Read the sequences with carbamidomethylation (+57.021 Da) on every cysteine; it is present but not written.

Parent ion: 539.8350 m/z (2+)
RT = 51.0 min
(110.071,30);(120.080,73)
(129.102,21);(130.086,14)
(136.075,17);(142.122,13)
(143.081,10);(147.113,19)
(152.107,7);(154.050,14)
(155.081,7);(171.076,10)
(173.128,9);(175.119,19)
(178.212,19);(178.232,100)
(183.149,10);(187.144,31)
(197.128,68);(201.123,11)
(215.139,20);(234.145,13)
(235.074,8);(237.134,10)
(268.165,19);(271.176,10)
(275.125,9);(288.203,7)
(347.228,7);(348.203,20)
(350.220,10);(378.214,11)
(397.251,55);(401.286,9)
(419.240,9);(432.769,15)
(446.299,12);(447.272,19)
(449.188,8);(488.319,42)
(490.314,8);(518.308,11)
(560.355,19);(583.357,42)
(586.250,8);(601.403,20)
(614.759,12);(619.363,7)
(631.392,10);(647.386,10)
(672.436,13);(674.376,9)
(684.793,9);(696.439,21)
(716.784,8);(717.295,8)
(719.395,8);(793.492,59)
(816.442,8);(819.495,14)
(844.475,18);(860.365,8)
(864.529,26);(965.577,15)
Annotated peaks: 147.113 (y1 +K); 234.145 (y2 +S); 347.228 (y3 +L); 446.299 (y4 +V); 583.357 (y5 +H); 696.439 (y6 +L); 793.492 (y7 +P); 397.251 (y7++); 864.529 (y8 +A); 432.769 (y8++); 965.577 (y9 +T); 215.139 (b2 +LT); 129.102 (y1-H2O); 130.086 (y1-NH3); 197.128 (b2-H2O); 268.165 (b3-H2O); 187.144 (a2); 348.203 (int(PLH)); 350.220 (int(LHV)); 419.240 (int(APLH)); 447.272 (int(PLHV)); 560.355 (int(PLHVL)); 647.386 (int(PLHVLS)); 110.071 (immonium H)
Ranked matches:
  LTAPLHVLSK - 0.99
Mods: none; Molecular formula: C50H87N13O13; Calculated mass: 1077.6546 Da; Mass error: +0.8 ppm; Bond coverage: 9 of 9; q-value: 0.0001; Residues the ladder does not order: none

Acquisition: Sample source (organism): Arabidopsis thaliana. Sample conditions: strain: Col-0; method: IP-MS, 140 min gradient, Orbitrap. Protein digestion was performed with trypsin. Acquired with HCD fragmentation.